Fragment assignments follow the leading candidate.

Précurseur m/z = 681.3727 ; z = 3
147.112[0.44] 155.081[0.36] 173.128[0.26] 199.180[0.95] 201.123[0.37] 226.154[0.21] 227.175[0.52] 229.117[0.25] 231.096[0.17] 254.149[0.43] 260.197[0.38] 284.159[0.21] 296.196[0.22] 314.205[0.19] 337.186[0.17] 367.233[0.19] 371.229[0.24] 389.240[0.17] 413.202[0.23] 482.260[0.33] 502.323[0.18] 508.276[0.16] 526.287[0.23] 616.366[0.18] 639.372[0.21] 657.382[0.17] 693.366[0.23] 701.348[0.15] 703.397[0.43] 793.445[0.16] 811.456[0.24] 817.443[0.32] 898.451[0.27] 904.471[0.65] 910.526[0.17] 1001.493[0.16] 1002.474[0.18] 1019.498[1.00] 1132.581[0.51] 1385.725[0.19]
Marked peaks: 147.112 = y1 +K | 260.197 = y2 +I | 389.240 = y3 +E | 502.323 = y4 +L | 616.366 = y5 +N | 703.397 = y6 +S | 817.443 = y7 +N | 904.471 = y8 +S | 1019.498 = y9 +D | 1132.581 = y10 +L | 1385.725 = y13 +PGV | 693.366 = y13++ | 227.175 = b2 +LL | 314.205 = b3 +S | 657.382 = b6 +LTE | 811.456 = b8 +PG | 910.526 = b9 +V | 371.229 = y3-H2O | 1001.493 = y9-H2O | 1002.474 = y9-NH3 | 296.196 = b3-H2O | 639.372 = b6-H2O | 793.445 = b8-H2O | 199.180 = a2 | 155.081 = internal-PG | 173.128 = internal-LS-CO | 201.123 = internal-LS | 229.117 = internal-LD | 231.096 = internal-TE | 254.149 = internal-PGV | 367.233 = internal-PGVL | 482.260 = internal-PGVLD
Possible identities:
* LLSLTEPGVLDSNSNLEIK | 99%
Modifications: none; Calculated mass: 2041.0943 Da; Matched intensity: 86%; Protein: Heat shock protein 83 (AaeL_AAEL012827, A0A1S4FX86); Location: 120-138; Taxon: Aedes aegypti; Precursor neutral mass: 2041.096 Da; Order taken from the database: L4-E6, P7-G8

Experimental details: The study's record names Aedes aegypti and Dengue virus. Protease: trypsin.